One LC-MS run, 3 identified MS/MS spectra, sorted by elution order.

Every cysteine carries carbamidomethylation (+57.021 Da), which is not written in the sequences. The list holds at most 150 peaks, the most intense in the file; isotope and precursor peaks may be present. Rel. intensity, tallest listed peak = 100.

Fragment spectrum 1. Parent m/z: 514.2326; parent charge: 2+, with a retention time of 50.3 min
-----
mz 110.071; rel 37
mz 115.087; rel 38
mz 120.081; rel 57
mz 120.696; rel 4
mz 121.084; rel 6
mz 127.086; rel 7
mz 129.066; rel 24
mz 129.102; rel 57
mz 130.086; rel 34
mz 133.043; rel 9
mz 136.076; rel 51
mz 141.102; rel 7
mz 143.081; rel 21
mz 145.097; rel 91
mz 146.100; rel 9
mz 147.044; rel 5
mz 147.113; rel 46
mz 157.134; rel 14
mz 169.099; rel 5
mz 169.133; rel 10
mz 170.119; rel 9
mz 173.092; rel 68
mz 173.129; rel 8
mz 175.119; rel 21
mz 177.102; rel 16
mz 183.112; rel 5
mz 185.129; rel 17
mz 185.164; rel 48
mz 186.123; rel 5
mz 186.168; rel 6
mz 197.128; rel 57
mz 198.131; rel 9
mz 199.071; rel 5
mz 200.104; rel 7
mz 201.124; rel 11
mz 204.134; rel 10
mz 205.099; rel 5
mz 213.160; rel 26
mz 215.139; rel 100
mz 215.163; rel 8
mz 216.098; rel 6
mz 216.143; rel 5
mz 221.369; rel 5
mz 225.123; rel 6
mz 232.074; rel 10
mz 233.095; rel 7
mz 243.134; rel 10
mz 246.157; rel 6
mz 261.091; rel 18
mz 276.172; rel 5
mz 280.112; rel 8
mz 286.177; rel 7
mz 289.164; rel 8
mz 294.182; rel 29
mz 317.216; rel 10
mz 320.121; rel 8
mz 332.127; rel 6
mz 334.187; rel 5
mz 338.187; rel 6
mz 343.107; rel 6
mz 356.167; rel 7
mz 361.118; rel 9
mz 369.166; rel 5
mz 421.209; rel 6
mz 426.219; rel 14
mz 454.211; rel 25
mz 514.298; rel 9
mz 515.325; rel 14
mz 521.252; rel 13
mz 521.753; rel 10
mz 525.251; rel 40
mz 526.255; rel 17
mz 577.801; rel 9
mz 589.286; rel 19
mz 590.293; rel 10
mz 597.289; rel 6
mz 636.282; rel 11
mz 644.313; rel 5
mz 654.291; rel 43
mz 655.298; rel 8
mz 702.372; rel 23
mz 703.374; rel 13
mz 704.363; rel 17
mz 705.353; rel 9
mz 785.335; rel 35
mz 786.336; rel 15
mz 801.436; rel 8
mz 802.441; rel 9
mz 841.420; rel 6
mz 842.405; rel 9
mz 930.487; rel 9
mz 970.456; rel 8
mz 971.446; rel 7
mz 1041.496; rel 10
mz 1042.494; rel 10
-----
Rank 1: EIMEACFK
How sure: 0.99
Next best: -
Matched intensity: 36%
Bonds covered: 6 of 7
Source protein: TRAP-type mannitol/chloroaromatic compound transport system, periplasmic component (Rmet_3543, Q1LHG1)
Identified fragments: imm. F = 120.081 | imm. F 13C = 121.084 | y1-H2O = 129.102 | y1-NH3 = 130.086 | imm. C(cam) = 133.043 | y1 = 147.113 | a2 = 215.139 | a2 13C = 216.143 | b2-H2O = 225.123 | b2 = 243.134 | y2-H2O = 276.172 | y2 = 294.182 | int. MEA = 332.127 | int. EAC-H2O = 343.107 | b3-H2O = 356.167 | int. EAC = 361.118 | y3 = 454.211 | y4 = 525.251 | y4 13C = 526.255 | y5-H2O = 636.282 | y5 = 654.291 | y5 13C = 655.298 | y6 = 785.335 | y6 13C = 786.336
Further peaks fit a co-eluting peptide: TALVIAEHDNQSIK, 3+, precursor 513.61. Ions: b2 = 173.092 | b3 = 286.177 | y7 = 841.420 | y8 = 970.456 | y9 = 1041.496

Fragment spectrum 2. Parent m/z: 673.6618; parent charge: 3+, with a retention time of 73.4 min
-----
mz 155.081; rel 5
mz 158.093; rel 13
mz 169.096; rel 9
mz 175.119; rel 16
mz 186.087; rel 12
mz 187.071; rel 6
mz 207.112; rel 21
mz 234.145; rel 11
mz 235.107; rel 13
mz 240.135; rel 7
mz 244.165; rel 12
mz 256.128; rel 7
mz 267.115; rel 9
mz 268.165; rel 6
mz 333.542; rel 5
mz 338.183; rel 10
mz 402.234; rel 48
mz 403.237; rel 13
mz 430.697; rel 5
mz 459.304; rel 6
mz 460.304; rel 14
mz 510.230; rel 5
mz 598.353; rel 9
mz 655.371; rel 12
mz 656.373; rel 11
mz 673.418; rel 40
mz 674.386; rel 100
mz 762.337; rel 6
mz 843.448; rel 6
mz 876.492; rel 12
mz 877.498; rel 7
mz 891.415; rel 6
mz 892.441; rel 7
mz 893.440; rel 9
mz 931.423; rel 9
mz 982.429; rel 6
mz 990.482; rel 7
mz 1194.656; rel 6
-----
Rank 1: AYANAGVDPAVM(ox)GMGPVPASK
How sure: 0.85
Next best: AYANAGVDPAVMGM(ox)GPVPASK [0.05]
Matched intensity: 31%
Bonds covered: 8 of 20
Source protein: Acetyl-CoA acetyltransferase (Acetoacetyl-CoA thiolase) (phaA, Q1LNN6)
Identified fragments for the first candidate: a2 = 207.112 | y2 = 234.145 | b2 = 235.107 | int. PAS = 256.128 | int. PAV = 268.165 | y4 = 402.234 | y4 13C = 403.237 | y6 = 598.353 | y7 = 655.371 | b8 = 762.337 | y9 = 843.448 | y10 = 990.482

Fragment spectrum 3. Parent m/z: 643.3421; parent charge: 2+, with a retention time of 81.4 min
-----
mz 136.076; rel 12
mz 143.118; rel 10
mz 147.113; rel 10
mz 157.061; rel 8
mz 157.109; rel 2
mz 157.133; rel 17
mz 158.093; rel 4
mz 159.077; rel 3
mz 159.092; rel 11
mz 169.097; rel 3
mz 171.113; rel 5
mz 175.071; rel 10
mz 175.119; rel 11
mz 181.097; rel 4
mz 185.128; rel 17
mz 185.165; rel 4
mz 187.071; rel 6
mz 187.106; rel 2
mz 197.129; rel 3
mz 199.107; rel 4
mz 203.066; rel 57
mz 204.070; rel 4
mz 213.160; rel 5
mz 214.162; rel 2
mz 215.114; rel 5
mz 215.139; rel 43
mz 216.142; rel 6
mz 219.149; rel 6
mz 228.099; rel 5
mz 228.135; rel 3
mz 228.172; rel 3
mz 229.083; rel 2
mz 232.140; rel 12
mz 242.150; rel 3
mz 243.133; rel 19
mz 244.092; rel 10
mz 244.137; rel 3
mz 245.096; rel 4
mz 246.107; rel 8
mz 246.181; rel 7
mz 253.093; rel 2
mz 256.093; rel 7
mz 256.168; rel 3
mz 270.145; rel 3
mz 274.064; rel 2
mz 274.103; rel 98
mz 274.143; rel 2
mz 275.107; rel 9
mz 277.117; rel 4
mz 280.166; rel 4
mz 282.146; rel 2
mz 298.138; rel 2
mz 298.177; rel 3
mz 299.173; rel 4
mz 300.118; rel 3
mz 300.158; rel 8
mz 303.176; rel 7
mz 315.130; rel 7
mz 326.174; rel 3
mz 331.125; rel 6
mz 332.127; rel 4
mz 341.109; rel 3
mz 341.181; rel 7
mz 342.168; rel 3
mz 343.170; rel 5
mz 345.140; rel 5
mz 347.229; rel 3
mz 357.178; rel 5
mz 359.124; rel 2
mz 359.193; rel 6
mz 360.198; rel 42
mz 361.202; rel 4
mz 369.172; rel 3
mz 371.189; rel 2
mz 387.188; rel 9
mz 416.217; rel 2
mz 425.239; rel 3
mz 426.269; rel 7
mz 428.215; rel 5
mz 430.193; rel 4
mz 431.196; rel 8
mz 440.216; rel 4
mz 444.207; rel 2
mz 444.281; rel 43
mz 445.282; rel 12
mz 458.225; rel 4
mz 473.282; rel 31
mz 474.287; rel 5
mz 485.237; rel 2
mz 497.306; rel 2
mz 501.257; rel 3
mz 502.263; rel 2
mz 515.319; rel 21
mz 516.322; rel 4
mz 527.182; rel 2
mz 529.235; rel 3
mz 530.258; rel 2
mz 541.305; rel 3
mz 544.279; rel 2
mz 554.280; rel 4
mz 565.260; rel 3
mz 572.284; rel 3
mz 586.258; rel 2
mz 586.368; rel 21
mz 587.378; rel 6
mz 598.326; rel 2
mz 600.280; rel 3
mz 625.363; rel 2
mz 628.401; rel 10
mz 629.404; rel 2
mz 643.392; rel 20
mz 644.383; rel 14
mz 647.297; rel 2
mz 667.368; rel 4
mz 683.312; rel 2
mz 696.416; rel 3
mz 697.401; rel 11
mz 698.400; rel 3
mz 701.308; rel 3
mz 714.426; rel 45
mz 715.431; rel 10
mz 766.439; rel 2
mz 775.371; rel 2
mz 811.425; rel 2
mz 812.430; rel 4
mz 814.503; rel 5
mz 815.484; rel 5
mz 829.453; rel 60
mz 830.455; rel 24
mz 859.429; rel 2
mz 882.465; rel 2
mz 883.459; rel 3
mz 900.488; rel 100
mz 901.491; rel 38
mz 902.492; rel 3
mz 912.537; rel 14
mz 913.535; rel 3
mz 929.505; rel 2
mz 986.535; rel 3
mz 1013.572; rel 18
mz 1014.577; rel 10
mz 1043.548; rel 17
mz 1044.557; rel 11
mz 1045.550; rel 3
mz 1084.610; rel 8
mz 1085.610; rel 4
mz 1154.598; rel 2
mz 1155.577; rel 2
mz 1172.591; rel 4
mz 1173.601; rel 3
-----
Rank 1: LEGGDWLAPTVK
How sure: 0.99
Next best: -
Matched intensity: 20%
Bonds covered: 10 of 11
Source protein: 3-methyl-2-oxobutanoate hydroxymethyltransferase (panB, Q1LJ86)
Identified fragments: y1 = 147.113 | imm. W = 159.092 | a2 = 215.139 | a2 13C = 216.142 | y2-H2O = 228.172 | b2 = 243.133 | b2 13C = 244.137 | y2 = 246.181 | b3-H2O = 282.146 | b3 = 300.158 | y3 = 347.229 | b4 = 357.178 | y4-H2O = 426.269 | y4 = 444.281 | y4 13C = 445.282 | y5-H2O = 497.306 | y5 = 515.319 | y5 13C = 516.322 | y6 = 628.401 | y6 13C = 629.404 | y8 = 929.505 | y9 = 986.535 | y10 = 1043.548 | y10 13C = 1044.557 | y11-H2O = 1154.598 | y11-NH3 = 1155.577 | y11 = 1172.591 | y11 13C = 1173.601

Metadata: The sample derives from Cupriavidus metallidurans CH34. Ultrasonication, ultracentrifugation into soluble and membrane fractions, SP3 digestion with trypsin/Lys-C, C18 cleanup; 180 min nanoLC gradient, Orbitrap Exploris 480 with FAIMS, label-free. The sample: medium: Tris-buffered mineral salt medium with sodium gluconate. Cleavage enzyme: trypsin. Recorded with HCD fragmentation (instrument: Orbitrap Exploris 480).